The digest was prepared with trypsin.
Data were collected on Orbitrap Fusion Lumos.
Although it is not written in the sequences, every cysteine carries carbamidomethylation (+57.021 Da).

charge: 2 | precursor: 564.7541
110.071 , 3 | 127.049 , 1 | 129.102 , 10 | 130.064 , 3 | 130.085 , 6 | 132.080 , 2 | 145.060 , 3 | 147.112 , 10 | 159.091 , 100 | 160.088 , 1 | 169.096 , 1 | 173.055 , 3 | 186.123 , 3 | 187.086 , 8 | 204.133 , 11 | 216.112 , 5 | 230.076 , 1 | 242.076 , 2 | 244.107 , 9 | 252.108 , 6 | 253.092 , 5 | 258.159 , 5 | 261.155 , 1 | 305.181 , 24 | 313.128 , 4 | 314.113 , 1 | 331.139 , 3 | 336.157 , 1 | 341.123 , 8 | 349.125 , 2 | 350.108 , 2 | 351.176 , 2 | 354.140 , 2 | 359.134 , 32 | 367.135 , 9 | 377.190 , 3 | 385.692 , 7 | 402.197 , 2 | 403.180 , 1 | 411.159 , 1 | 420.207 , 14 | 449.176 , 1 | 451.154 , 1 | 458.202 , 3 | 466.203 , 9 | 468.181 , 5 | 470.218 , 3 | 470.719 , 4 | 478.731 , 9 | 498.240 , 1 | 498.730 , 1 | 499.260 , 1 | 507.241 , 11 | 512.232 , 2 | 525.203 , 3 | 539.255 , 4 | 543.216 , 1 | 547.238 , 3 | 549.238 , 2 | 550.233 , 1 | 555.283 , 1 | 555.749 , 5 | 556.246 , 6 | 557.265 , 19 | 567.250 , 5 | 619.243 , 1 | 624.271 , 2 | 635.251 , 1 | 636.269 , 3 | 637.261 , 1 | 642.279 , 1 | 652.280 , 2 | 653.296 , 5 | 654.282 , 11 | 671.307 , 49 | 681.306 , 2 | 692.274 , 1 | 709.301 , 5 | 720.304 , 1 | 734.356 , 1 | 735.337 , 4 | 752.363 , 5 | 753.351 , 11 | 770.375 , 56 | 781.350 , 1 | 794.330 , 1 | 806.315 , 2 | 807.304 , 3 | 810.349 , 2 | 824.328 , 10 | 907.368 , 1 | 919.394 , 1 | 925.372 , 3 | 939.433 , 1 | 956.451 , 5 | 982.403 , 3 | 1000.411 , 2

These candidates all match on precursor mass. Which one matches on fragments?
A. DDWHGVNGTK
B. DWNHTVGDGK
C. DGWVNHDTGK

C

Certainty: 99%
Fragment ions: 110.071: imm H; 129.102: y1-H2O; 130.085: y1-NH3; 145.060: a2; 147.112: y1; 159.091: imm W; 173.055: b2; 186.123: y2-H2O; 204.133: y2; 216.112: int GW-CO; 244.107: int GW; 252.108: int NH; 253.092: int HD; 305.181: y3; 331.139: a3; 336.157: y6 2+; 341.123: b3-H2O; 351.176: int VNH; 354.140: int HDT; 359.134: b3; 367.135: int NHD; 385.692: y7 2+; 402.197: y4-H2O; 403.180: y4-NH3; 411.159: int HDTG; 420.207: y4; 458.202: b4; 466.203: int VNHD; 468.181: int NHDT; 470.218: y8-NH3 2+; 478.731: y8 2+; 498.240: y9-H2O 2+; 498.730: y9-NH3 2+; 507.241: y9 2+; 539.255: y5-H2O; 555.749: prec-H2O 2+; 556.246: prec-NH3 2+; 557.265: y5; 653.296: y6-H2O; 654.282: y6-NH3; 671.307: y6; 681.306: a6; 692.274: b6-NH3; 709.301: b6; 752.363: y7-H2O; 753.351: y7-NH3; 770.375: y7; 806.315: b7-H2O; 807.304: b7-NH3; 824.328: b7; 907.368: b8-H2O; 925.372: b8; 939.433: y8-NH3; 956.451: y8; 982.403: b9